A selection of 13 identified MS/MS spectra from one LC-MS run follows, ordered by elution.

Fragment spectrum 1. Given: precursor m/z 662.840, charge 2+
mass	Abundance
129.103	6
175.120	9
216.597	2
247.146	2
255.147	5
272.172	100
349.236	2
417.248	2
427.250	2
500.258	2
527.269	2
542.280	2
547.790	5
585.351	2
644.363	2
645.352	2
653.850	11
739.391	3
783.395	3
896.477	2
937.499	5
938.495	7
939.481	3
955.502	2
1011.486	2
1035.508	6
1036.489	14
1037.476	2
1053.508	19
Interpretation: GGRRDPIADDPR
Assignment confidence: 90%
Runners-up: nothing close
From protein: FHA domain-containing protein (FRAAL6520, Q0RBP1) | Stretches of unproven order: G1-R4, P6-D9
What each peak is: 272.17: y2+, 1053.51: b10+, 1036.49: b10-NH3+, 175.12: y1+, 938.50: b9+, 1035.51: b10-H2O+, 255.15: y2-NH3+, 783.40: y7+, 542.28: b5+, 427.25: b4+

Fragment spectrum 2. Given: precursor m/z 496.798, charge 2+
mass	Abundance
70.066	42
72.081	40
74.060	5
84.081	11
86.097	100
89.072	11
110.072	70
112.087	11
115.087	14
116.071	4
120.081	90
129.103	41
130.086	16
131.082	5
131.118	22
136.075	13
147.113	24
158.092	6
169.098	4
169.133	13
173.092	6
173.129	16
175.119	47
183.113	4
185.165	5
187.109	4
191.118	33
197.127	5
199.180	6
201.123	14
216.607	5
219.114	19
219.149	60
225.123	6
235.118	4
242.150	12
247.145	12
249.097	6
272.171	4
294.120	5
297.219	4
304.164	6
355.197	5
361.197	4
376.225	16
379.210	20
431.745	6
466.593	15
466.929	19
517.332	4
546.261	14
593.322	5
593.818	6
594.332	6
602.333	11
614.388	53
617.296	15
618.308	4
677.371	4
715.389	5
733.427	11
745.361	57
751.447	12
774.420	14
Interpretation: IQHPASVLK
Assignment confidence: 98%
Runners-up: nothing close
From protein: Radical SAM core domain-containing protein (FRAAL1435, Q0RQT0) | Stretches of unproven order: I1-Q2, A5-L8
What each peak is: 86.10: imm L/I, 110.07: imm H, 614.39: y6+, 70.07: imm P, 129.10: y1-H2O+, 72.08: imm V, 147.11: y1+, 379.21: b3+, 376.23: y7++, 130.09: y1-NH3+, 751.45: y7+, 242.15: b2+, 84.08: imm K-NH3, 431.75: y8-NH3++, 225.12: b2-NH3+, 715.39: b7-H2O+, 355.20: internal PASV, 361.20: b3-H2O+, 169.10: internal PA, 517.33: y5+, 235.12: internal HP, 187.11: internal SV
Probable second peptide in the scan: FVGAAGEANR [z=2] - 175.12: y1+, 247.15: b2+, 304.16: b3+, 546.26: y5+, 617.30: y6+, 745.36: y8+

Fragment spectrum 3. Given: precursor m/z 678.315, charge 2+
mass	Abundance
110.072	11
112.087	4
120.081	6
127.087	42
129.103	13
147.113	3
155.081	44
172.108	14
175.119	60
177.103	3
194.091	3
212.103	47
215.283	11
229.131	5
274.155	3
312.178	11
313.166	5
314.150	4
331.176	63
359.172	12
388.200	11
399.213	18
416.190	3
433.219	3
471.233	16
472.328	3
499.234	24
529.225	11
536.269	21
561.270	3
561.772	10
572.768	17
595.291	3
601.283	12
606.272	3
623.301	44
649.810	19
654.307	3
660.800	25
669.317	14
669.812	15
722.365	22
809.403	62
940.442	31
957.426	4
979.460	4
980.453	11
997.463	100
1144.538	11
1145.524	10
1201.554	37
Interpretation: GPGFGMSVSHSHR
Assignment confidence: 99%
Runners-up: nothing close
From protein: Large ribosomal subunit protein bL28 (rpmB, Q0RDM4) | Stretches of unproven order: none
What each peak is: 997.46: y9+, 331.18: a4+, 809.40: y7+, 175.12: y1+, 212.10: b3+, 623.30: y5+, 155.08: b2+, 127.09: a2+, 1201.55: y11+, 940.44: y8+, 499.23: y9++, 722.37: y6+, 536.27: y4+, 649.81: y12++, 399.21: y3+, 572.77: y10++, 669.32: prec-H2O++, 359.17: b4+, 601.28: y11++, 529.23: b6-H2O+, 312.18: y2+, 388.20: a5+, 1144.54: y10+, 110.07: imm H, 120.08: imm F, 979.46: y9-H2O+, 957.43: b10+, 112.09: imm R-NH3, 416.19: b5+, 194.09: b3-H2O+, 606.27: y5-NH3+

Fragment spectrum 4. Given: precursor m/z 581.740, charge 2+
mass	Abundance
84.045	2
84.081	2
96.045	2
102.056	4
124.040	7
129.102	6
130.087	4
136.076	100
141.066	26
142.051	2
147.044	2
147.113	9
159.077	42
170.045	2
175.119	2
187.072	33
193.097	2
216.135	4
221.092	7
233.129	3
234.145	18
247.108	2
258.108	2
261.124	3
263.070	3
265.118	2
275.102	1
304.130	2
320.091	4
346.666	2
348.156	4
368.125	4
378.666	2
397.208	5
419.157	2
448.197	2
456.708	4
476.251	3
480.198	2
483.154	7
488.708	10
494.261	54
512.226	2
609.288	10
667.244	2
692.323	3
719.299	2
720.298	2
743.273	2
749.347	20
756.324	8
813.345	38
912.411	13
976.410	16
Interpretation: GEYGM(+15.99)DPYSK
Assignment confidence: 99%
Runners-up: nothing close
From protein: ATP-dependent Clp protease proteolytic subunit (clpP, Q0RPH2) | Stretches of unproven order: G1-E2
What each peak is: 136.08: imm Y, 494.26: y4+, 159.08: a2+, 813.35: y7+, 187.07: b2+, 749.35: y7-CH4SO+, 234.15: y2+, 976.41: y8+, 912.41: y8-CH4SO+, 488.71: y8++, 609.29: y5+, 147.11: y1+, 756.32: y6+, 483.15: internal YGM(+15.99)D, 221.09: internal YG, 129.10: y1-H2O+, 397.21: y3+, 320.09: internal GM(+15.99)D, 456.71: y8-CH4SO++, 102.06: imm E, 348.16: internal PYS, 368.13: internal YGM(+15.99), 216.14: y2-H2O+, 130.09: y1-NH3+, 233.13: internal PY-CO, 692.32: y6-CH4SO+, 263.07: internal M(+15.99)D, 261.12: internal PY, 476.25: y4-H2O+, 193.10: internal YG-CO, 84.08: imm K-NH3, 84.05: imm E-H2O, 378.67: y6++, 346.67: y6-CH4SO++, 480.20: y8-NH3++

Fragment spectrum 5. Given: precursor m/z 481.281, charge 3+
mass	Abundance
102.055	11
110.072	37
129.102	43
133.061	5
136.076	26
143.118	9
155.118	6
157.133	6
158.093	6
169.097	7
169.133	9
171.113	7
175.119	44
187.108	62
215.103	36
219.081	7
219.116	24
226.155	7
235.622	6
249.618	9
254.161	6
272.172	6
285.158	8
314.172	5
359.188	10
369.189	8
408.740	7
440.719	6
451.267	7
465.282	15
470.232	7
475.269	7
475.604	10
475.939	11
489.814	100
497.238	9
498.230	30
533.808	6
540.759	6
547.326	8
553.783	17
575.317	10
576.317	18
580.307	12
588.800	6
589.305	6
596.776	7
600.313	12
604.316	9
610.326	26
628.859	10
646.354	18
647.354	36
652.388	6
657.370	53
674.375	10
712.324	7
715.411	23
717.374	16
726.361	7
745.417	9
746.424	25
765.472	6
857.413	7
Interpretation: KGYDPVLGARPLR
Assignment confidence: 90%
Runners-up: nothing close
From protein: ATP-dependent protease, Hsp 100, part of multi-chaperone system with DnaK, DnaJ, and GrpE (clpB, Q0RB85) | Stretches of unproven order: P5-L12
What each peak is: 489.81: y9++, 657.37: y12++, 175.12: y1+, 136.08: imm Y, 475.94: prec-NH3+++ iso1, 475.60: prec-NH3+++, 628.86: y11++, 547.33: y10++, 169.10: b2-NH3+, 765.47: y7-NH3+, 652.39: y6-NH3+, 158.09: y1-NH3+
Probable second peptide in the scan: DVVAAEVTR [z=2] - 215.10: b2+, 314.17: b3+, 575.32: y5+, 646.35: y6+, 745.42: y7+

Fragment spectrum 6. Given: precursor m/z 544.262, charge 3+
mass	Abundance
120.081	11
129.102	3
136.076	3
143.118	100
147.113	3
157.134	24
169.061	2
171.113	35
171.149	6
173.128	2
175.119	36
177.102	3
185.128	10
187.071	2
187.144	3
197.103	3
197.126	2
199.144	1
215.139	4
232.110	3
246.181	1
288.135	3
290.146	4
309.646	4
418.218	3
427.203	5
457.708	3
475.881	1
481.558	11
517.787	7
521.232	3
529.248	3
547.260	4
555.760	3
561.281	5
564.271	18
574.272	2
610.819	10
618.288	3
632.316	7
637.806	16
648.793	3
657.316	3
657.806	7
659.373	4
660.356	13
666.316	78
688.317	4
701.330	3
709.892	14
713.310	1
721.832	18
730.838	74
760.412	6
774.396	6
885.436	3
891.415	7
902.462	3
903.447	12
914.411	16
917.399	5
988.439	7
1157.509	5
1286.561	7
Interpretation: GLEGFGRPENFHDR
Assignment confidence: 99%
Runners-up: nothing close
From protein: Phosphotransferase (FRAAL3559, Q0RJV8) | Stretches of unproven order: G1-L2, G6-R7, P8-E9
What each peak is: 143.12: a2+, 666.32: y11++, 730.84: y12++, 175.12: y1+, 171.11: b2+, 721.83: y12-H2O++, 564.27: y9++, 637.81: y10++, 914.41: y7+, 120.08: imm F, 657.81: y11-NH3++, 427.20: y3+, 688.32: y5+, 290.15: y2+, 457.71: y7++, 418.22: internal GFGR, 555.76: y9-NH3++, 657.32: y11-H2O++, 574.27: y4+, 169.06: internal EG-H2O, 187.07: internal EG

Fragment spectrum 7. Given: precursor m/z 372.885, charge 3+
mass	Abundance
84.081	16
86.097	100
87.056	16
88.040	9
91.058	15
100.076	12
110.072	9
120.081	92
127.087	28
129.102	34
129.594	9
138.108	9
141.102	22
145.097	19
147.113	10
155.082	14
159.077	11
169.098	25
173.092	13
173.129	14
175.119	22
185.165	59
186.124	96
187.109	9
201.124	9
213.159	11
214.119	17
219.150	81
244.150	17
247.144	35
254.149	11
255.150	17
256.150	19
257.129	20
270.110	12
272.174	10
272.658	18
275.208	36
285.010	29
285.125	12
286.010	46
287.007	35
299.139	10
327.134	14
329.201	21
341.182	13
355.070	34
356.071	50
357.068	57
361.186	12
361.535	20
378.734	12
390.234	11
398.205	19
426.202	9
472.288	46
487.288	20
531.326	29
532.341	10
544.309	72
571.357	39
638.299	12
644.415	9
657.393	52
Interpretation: NVFVIGPDKK
Assignment confidence: 99%
Runners-up: nothing close
From protein: Anti-oxydant protein, AhpC/TSA family (FRAAL0302, Q0RTW8) | Stretches of unproven order: N1-V2
What each peak is: 86.10: imm L/I, 186.12: a2+, 120.08: imm F, 544.31: y5+, 657.39: y6+, 275.21: y2+, 129.10: y1-H2O+, 329.20: y6++, 487.29: y4+, 398.21: internal GPDK, 272.66: y5++, 214.12: b2+, 244.15: y4++, 87.06: a1+, 84.08: imm K-NH3, 341.18: internal PDK, 270.11: internal GPD, 378.73: y7++, 361.19: b3+, 390.23: y3+, 147.11: y1+, 129.59: y2-NH3++, 187.11: y3-NH3++, 88.04: imm D, 138.11: y2++

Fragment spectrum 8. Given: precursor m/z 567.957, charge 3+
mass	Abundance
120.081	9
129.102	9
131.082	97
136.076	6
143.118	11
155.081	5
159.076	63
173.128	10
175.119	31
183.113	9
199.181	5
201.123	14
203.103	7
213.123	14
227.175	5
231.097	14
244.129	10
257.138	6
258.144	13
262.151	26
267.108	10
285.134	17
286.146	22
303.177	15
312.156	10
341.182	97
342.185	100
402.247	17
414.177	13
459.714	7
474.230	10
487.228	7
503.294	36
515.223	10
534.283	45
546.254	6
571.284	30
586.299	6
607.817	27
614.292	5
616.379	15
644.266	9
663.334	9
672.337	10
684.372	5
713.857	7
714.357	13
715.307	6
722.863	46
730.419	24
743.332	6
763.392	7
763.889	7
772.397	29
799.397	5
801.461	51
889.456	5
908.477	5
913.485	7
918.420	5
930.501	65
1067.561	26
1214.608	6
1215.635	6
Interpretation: SAVTEFHEANLTVQR
Assignment confidence: 99%
Runners-up: nothing close
From protein: Maltooligosyl trehalose synthase ((1, 4)-alpha-D-glucan 1-alpha-D-glucosylmutase) (treY, Q0RNX0) | Stretches of unproven order: S1-A2
What each peak is: 131.08: a2+, 341.18: b4-H2O+, 930.50: y8+, 159.08: b2+, 801.46: y7+, 722.86: y12++, 534.28: y9++, 503.29: y4+, 175.12: y1+, 772.40: y13++, 607.82: y10++, 1067.56: y9+, 730.42: y6+, 402.25: y3+, 285.13: internal FH, 616.38: y5+, 303.18: y2+, 201.12: internal VT, 231.10: internal TE, 414.18: internal EFH, 258.14: b3+, 515.22: internal TEFH, 173.13: internal VT-CO, 267.11: internal HE, 672.34: y11++, 663.33: y11-H2O++, 183.11: internal VT-H2O, 120.08: imm F, 763.89: y13-NH3++, 203.10: internal TE-CO, 763.39: y13-H2O++, 713.86: y12-H2O++, 257.14: internal FH-CO, 799.40: y14-NH3++

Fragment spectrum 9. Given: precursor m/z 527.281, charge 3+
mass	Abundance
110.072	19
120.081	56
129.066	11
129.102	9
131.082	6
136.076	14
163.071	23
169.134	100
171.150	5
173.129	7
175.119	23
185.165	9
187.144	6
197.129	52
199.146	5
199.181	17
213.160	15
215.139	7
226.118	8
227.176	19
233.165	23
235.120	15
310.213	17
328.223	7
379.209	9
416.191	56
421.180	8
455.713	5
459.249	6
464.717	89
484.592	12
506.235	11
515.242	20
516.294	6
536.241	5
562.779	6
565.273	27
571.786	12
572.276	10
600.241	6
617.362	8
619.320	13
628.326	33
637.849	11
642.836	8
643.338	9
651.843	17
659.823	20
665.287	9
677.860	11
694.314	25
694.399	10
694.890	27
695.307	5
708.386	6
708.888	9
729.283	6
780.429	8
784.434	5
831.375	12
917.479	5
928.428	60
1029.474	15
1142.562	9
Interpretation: GAPVLLTPHEGEFGR
Assignment confidence: 99%
Runners-up: nothing close
From protein: Bifunctional NAD(P)H-hydrate repair enzyme (nnrD, Q0RRN2) | Stretches of unproven order: G1-A2, G11-E12, F13-G14
What each peak is: 169.13: internal PV-CO, 464.72: y8++, 928.43: y8+, 416.19: y7++, 120.08: imm F, 197.13: internal PV, 628.33: y11++, 565.27: y5+, 694.31: y6+, 175.12: y1+, 515.24: y9++, 227.18: internal LL, 110.07: imm H, 199.18: internal LL-CO, 310.21: internal PVL, 1029.47: y9+, 213.16: internal VL, 235.12: internal PH, 619.32: y11-H2O++, 484.59: y13+++, 571.79: y10++, 831.38: y7+, 506.24: y9-H2O++, 129.07: b2+, 677.86: y12++, 379.21: y3+, 185.17: internal VL-CO, 1142.56: y10+, 421.18: internal PHEG, 226.12: b3+, 215.14: internal LT, 328.22: internal LLT, 562.78: y10-H2O++, 187.14: internal LT-CO, 455.71: y8-H2O++

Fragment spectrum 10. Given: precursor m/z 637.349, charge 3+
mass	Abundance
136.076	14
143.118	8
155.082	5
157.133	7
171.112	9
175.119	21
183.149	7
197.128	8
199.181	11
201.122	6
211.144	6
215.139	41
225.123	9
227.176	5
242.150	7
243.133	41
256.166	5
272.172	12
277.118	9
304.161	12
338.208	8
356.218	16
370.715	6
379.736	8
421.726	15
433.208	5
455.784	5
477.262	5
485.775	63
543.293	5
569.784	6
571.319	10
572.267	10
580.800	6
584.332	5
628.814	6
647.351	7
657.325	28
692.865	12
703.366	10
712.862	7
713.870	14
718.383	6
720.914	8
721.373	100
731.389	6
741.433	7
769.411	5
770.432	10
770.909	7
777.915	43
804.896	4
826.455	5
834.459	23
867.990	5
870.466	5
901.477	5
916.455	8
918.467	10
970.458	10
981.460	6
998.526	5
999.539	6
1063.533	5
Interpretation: ELLIGIGEDPDREGLRK
Assignment confidence: 90%
Runners-up: nothing close
From protein: GTP cyclohydrolase 1 (folE2, Q0RBH4) | Stretches of unproven order: E1-L2, I6-E8, P10-D11, R12-K17
What each peak is: 721.37: y13++, 485.78: y8++, 777.92: y14++, 215.14: a2+, 243.13: b2+, 834.46: y15++, 356.22: b3+, 692.87: y12++, 199.18: internal LL-CO, 225.12: b2-H2O+, 171.11: internal IG, 338.21: b3-H2O+, 379.74: y6++, 143.12: internal IG-CO, 741.43: y6-NH3+, 712.86: y13-NH3++, 477.26: y8-NH3++, 227.18: internal LL, 543.29: y9++

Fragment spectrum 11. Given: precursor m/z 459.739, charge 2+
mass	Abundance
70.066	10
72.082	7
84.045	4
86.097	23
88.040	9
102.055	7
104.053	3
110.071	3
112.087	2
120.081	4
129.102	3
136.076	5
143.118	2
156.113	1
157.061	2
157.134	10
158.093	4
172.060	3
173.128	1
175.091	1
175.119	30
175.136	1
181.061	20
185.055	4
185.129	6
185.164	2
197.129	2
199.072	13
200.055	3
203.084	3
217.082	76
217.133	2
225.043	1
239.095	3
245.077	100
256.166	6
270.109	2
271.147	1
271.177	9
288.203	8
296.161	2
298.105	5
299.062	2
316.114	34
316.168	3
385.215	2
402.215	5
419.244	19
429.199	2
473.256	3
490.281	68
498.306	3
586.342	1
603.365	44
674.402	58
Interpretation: DEALAMLR
Assignment confidence: 99%
Runners-up: nothing close
From protein: CHAD domain-containing protein (FRAAL0601, Q0RT28) | Stretches of unproven order: D1-E2
What each peak is: 245.08: b2+, 217.08: a2+, 490.28: y4+, 674.40: y6+, 603.37: y5+, 316.11: b3+, 175.12: y1+, 86.10: imm L/I, 419.24: y3+, 157.13: internal AL-CO, 88.04: a1+, 271.18: y2-NH3+, 288.20: y2+, 102.06: imm E, 185.13: internal AL, 256.17: internal ALA, 402.22: y3-NH3+, 298.11: b3-H2O+, 84.05: imm E-H2O, 158.09: y1-NH3+, 104.05: imm M, 473.26: y4-NH3+, 316.17: internal LAM, 203.08: internal AM, 112.09: imm R-NH3, 429.20: b4+, 586.34: y5-NH3+, 175.09: internal AM-CO

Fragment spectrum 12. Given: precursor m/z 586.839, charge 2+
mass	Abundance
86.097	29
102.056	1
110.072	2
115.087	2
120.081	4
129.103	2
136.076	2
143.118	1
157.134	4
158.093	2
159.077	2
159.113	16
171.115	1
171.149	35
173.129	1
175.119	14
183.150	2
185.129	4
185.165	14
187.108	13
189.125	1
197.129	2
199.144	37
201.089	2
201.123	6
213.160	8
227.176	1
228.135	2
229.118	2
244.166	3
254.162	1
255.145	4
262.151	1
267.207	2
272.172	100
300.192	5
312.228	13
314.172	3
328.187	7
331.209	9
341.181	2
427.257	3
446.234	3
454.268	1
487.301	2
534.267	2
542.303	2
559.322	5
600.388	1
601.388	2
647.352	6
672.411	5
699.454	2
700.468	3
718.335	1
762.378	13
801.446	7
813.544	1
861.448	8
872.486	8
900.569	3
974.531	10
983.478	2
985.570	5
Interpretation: VVLVDIFDPR
Assignment confidence: 99%
Runners-up: nothing close
From protein: Cyclohexanecarboxylate-CoA ligase (FRAAL3393, Q0RKC1) | Stretches of unproven order: F7-D8
What each peak is: 272.17: y2+, 199.14: b2+, 171.15: a2+, 86.10: imm L/I, 185.17: internal VL-CO, 175.12: y1+, 312.23: b3+, 762.38: y6+, 974.53: y8+, 861.45: y7+, 213.16: internal VL, 328.19: internal LVD, 201.12: internal DI-CO, 647.35: y5+, 120.08: imm F, 255.15: y2-NH3+, 427.26: internal VLVD, 229.12: internal DI, 534.27: y4+, 158.09: y1-NH3+, 254.16: y2-H2O+
Probable second peptide in the scan: SVLAEILDGVR [z=2] - 187.11: b2+, 300.19: b3+, 331.21: y3+, 446.23: y4+, 559.32: y5+, 801.45: y7+, 872.49: y8+, 985.57: y9+

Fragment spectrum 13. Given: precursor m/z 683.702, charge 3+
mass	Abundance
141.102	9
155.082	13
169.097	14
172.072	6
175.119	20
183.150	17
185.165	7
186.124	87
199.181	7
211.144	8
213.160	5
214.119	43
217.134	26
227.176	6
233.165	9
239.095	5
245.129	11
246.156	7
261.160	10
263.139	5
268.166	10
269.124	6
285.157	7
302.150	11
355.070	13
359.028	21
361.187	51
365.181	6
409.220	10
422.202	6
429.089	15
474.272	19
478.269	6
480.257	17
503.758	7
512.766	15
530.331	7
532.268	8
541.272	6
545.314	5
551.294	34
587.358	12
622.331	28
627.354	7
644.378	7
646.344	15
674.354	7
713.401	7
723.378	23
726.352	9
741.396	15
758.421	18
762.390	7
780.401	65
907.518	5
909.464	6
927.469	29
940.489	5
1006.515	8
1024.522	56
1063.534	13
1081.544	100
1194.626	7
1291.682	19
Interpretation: NVFLLGNPLGPFGTAAAYAR
Assignment confidence: 99%
Runners-up: nothing close
From protein: Amino acid ABC transporter (FRAAL3532, Q0RJY5) | Stretches of unproven order: N1-V2
What each peak is: 1081.54: y11+, 186.12: a2+, 780.40: y8+, 1024.52: y10+, 361.19: b3+, 214.12: b2+, 551.29: y5+, 927.47: y9+, 622.33: y6+, 217.13: internal PF-CO, 723.38: y7+, 175.12: y1+, 474.27: b4+, 1291.68: y13+, 758.42: b7+, 480.26: y4+, 183.15: internal PL-CO, 512.77: y10++, 741.40: b7-NH3+, 646.34: y13++, 1063.53: y11-H2O+, 155.08: internal GP, 587.36: b5+, 245.13: internal PF, 302.15: internal GPF, 268.17: internal PLG, 261.16: internal FL, 409.22: y3+, 233.17: internal FL-CO, 1006.52: y10-H2O+, 211.14: internal PL, 532.27: y11-H2O++, 503.76: y10-H2O++, 762.39: y8-H2O+, 1194.63: y12+, 285.16: internal LGN, 246.16: y2+, 199.18: internal LL-CO, 644.38: b6+, 627.35: b6-NH3+, 269.12: internal GNP, 227.18: internal LL, 909.46: y9-H2O+, 541.27: y11++, 172.07: internal GN

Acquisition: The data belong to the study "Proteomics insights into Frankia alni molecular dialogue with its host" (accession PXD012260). The specimen is from Frankia alni ACN14a. Experimental condition: strain: ACN14a. The digest was prepared with trypsin. These spectra were measured on Q Exactive.